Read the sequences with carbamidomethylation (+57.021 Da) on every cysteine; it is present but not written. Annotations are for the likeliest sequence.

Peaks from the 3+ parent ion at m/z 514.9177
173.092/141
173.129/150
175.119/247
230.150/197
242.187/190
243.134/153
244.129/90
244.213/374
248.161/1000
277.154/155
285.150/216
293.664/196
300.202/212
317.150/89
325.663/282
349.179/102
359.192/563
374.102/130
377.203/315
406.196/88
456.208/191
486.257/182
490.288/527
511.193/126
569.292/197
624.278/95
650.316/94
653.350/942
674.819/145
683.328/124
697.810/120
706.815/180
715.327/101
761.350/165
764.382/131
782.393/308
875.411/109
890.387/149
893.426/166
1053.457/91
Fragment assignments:
mz,ion
248.16,y(2)
377.20,y(3)
490.29,y(4)
653.35,y(5)
782.39,y(6)
715.33,y(11)^2
242.19,b(2)
486.26,b(4)
317.15,b(5)^2
761.35,b(6)
890.39,b(7)
1053.46,b(8)
230.15,y(2)-H2O
359.19,y(3)-H2O
764.38,y(6)-H2O
893.43,y(7)-NH3
683.33,y(11)-CH4SO^2
706.82,y(11)-NH3^2
569.29,b(5)-CH4SO
243.13,int(LE)
277.15,int(YL)
406.20,int(EYL)
ID: LKEDM[Oxidation]QEYLETK
Confidence in the match: almost certain, 99%
PTMs: oxidation on M5 | Molecular formula: C66H107N15O25S | Share of listed intensity explained: 67% | Cleavages seen: 9 of 11 | Residues the ladder does not order: E3-D4, T11-K12

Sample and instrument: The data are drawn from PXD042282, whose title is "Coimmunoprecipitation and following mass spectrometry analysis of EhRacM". The sample was sourced from Entamoeba histolytica HM-1:IMSS. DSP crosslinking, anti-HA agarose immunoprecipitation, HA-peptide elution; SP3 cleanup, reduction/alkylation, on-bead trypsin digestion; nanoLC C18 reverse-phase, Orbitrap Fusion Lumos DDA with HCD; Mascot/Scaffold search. Sample details: strain: HM-1:IMSS; material: trophozoites; genotype: HA-EhRacM overexpression; treatment: DSP crosslinking; medium: BIS medium; extract: anti-HA co-immunoprecipitation eluate. Digestion enzyme: trypsin. The spectra were recorded on Orbitrap Fusion Lumos.